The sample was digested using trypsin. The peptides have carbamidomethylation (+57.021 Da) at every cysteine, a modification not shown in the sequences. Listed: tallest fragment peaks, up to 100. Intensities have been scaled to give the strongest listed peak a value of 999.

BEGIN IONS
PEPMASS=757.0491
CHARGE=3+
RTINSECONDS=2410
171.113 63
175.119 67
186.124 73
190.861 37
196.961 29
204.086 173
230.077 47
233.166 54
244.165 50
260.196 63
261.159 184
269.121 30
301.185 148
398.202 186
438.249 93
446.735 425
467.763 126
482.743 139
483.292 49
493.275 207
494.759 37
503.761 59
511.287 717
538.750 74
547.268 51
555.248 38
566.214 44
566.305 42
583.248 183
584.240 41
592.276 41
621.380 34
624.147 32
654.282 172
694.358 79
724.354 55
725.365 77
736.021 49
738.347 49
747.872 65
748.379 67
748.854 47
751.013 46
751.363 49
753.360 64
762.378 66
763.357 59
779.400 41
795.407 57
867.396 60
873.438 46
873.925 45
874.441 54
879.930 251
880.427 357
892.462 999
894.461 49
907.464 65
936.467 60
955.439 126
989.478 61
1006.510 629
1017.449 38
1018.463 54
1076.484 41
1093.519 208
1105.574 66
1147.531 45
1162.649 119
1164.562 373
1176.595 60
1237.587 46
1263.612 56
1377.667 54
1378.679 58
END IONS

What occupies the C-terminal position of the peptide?
Lysine [K].

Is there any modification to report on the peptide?
Yes, cyclisation to pyroglutamate on the N-terminus.

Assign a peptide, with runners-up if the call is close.
[Gln->pyro-Glu]-QTGKLPGNQGEAVNPTQQHGPK
Est. probability: 99%
Other contenders: none

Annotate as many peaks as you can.
AV internal 171.113 | GK internal 186.124 | y2 244.165 | PGN internal 269.121 | y3 301.185 | b4 398.202 | y4 438.249 | y8++ 446.735 | b10++ 482.743 | a5 483.292 | b5-H2O 493.275 | y9-H2O++ 494.759 | y9++ 503.761 | b5 511.287 | b11-NH3++ 538.750 | b11++ 547.268 | y5 566.305 | PGNQGE internal 583.248 | y6 694.358 | p-NH3+++ 751.363 | b8-NH3 762.378 | b8 779.400 | y7 795.407 | y8-H2O 874.441 | y17++ 879.930 | y17++ isotope 880.427 | y8 892.462 | b9 907.464 | y18++ 936.467 | y9-NH3 989.478 | y9 1006.510 | b11-NH3 1076.484 | b11 1093.519 | y10 1105.574 | b12-NH3 1147.531 | b12 1164.562 | y11 1176.595 | b13 1263.612 | b14 1377.667 | b14 isotope 1378.679

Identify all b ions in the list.
b4, b5, b8, b9, b10, b11, b12, b13 and b14.

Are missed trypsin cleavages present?
1 missed: after K4.